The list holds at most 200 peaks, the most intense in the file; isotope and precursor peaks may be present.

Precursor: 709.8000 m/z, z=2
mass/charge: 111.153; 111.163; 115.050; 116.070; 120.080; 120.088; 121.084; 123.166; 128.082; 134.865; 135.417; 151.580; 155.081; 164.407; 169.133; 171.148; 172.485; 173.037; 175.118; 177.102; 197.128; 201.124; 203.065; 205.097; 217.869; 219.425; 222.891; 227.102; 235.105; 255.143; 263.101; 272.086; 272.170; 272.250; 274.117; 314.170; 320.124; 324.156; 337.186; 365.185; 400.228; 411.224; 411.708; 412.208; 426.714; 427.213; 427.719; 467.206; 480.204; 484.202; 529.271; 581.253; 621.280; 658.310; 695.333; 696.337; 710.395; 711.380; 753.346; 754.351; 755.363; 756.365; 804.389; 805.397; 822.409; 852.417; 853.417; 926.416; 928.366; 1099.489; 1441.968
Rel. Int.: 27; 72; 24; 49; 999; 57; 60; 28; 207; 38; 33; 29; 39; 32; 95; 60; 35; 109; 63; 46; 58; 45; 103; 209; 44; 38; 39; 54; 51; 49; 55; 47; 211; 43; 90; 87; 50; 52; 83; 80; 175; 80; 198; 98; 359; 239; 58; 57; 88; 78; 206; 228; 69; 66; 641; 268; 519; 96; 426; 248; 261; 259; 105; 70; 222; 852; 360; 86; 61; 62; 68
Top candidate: DFGSC[Carbamidomethyl]PPEEQPR (confidence 0.99)
Mods: carbamidomethylation on C5; Chemical formula: C59H87N17O22S; Precursor error: -5.5 ppm; Taxon: Homo sapiens; Neutral mass: 1417.585 Da
Identified fragments:
120.080 → imm F
121.084 → imm F isotope
175.118 → y1
177.102 → int. FG-CO
205.097 → int. FG
227.102 → int. PE
235.105 → a2
255.143 → y2-NH3
263.101 → b2
272.170 → y2
320.124 → b3
324.156 → int. PPE
400.228 → y3
426.714 → y7^2
427.213 → y7^2 isotope
427.719 → y7^2 2nd isotope
484.202 → int. PEEQ
529.271 → y4
581.253 → int. PPEEQ
658.310 → y5
755.363 → y6
852.417 → y7
853.417 → y7 isotope
1099.489 → y9

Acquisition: organism=Homo sapiens. Fragmentation mode: HCD.